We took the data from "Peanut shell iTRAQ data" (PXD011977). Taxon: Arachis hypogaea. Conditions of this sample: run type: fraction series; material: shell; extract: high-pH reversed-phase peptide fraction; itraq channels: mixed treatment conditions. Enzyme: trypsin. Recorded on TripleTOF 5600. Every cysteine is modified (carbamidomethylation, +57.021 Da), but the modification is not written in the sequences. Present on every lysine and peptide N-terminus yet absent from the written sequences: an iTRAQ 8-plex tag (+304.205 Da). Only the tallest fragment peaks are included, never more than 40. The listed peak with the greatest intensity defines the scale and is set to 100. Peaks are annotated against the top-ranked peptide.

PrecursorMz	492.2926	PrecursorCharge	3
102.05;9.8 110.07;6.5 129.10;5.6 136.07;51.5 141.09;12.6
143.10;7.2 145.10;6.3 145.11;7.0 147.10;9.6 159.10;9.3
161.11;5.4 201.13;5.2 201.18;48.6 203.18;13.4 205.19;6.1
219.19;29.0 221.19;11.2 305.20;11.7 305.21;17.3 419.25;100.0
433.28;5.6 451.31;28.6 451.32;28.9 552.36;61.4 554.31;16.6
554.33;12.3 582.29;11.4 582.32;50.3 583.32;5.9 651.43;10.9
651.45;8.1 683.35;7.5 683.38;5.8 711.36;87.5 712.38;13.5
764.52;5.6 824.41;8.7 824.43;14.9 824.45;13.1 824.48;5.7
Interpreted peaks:
m/z 451.32: y1
m/z 552.36: y2
m/z 651.43: y3
m/z 764.52: y4
m/z 419.25: b1
m/z 582.32: b2
m/z 711.36: b3
m/z 824.45: b4
m/z 554.33: a2
m/z 683.38: a3
m/z 102.05: E immonium
m/z 136.07: Y immonium
Proposed peptide: NYELVTK
Estimated probability: 99%
Elemental formula: C53[13C]14H111N15[15N]2O19; Monoisotopic mass: 1473.8653 Da; Precursor mass error: -6.3 ppm; Bonds covered: 6 of 6; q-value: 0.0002; Neutral mass: 1473.856 Da